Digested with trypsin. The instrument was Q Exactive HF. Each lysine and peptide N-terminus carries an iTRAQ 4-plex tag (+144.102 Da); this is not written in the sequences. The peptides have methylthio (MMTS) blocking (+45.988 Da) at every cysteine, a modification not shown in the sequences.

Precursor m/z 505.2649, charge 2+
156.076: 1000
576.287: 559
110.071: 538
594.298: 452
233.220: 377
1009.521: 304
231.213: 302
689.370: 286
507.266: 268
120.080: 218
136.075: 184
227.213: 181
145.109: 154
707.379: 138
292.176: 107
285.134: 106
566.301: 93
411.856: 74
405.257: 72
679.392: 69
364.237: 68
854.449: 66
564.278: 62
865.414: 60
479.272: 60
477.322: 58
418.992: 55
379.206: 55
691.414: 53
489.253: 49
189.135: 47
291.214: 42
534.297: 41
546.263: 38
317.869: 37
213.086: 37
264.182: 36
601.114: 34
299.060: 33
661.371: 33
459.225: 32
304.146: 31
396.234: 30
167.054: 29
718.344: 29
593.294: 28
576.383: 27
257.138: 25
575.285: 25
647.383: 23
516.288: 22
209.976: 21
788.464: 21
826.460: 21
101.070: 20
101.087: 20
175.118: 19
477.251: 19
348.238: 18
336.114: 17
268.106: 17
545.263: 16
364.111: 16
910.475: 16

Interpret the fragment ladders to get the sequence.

Neutral precursor mass: 1008.515 Da, from m/z 505.2649 at charge 2+.

b series, read from the N-terminus, starting from a proton (1.007):
b1 292.176: +291.169 = F with the terminal +144.10
b2 379.206: +87.030 = S
b3 507.266: +128.060 = Q
b4 594.298: +87.032 = S
b5 707.379: +113.081 = L/I
b6 854.449: +147.070 = F
MH+ less water exceeds the last b ion by 137.06, corresponding to H

The assignment is FSQSIFH, and calculation gives its mass as 1008.515 Da. These steps cannot tell L from I.

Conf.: good, 95%
Ion assignments:
101.07  imm. Q
110.07  imm. H
120.08  imm. F
145.11  tag ion
156.08  y1
264.18  a1
285.13  y2-H2O
292.18  b1
379.21  b2
479.27  a3
489.25  b3-H2O
507.27  b3
566.30  a4
576.29  b4-H2O
594.30  b4
689.37  b5-H2O
707.38  b5
718.34  y6
854.45  b6
1009.52  precursor